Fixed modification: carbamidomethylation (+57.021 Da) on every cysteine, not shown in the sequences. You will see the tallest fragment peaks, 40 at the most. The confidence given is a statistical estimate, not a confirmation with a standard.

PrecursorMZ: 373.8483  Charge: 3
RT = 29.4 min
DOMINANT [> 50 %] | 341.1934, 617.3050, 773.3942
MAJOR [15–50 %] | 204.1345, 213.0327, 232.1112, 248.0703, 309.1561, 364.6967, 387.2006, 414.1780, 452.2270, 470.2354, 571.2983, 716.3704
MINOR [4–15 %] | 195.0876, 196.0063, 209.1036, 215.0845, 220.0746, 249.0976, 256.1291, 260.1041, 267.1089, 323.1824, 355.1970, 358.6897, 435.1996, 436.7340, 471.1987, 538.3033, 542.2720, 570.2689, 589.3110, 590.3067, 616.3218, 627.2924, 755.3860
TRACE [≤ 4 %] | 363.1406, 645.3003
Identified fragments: 204.1345 -> y_2 +GK, 341.1934 -> y_3 +H, 470.2354 -> y_4 +Q[Deamidated], 617.3050 -> y_5 +F, 309.1561 -> y_5++, 716.3704 -> y_6 +V, 358.6897 -> y_6++, 773.3942 -> y_7 +G, 387.2006 -> y_7++, 436.7340 -> y_8++ +V, 248.0703 -> b_2 +SC, 323.1824 -> y_3-H2O, 452.2270 -> y_4-H2O, 220.0746 -> a_2, 195.0876 -> int(HG), 232.1112 -> int(CV-CO), 260.1041 -> int(CV), 267.1089 -> int(Q[Deamidated]H), 414.1780 -> int(FQ[Deamidated]H), 471.1987 -> int(FQ[Deamidated]HG)
Suggested sequence: SCVGVFQ[Deamidated]HGK 0.99
Formula: C48H74N14O15S
Monoisotopic mass: 1118.5179 Da
Precursor error: +4.6 ppm
Matched intensity: 72%
Residues the ladder does not order: S1-C2, G9-K10

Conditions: The sample was sourced from Homo sapiens. Fragmentation used: HCD.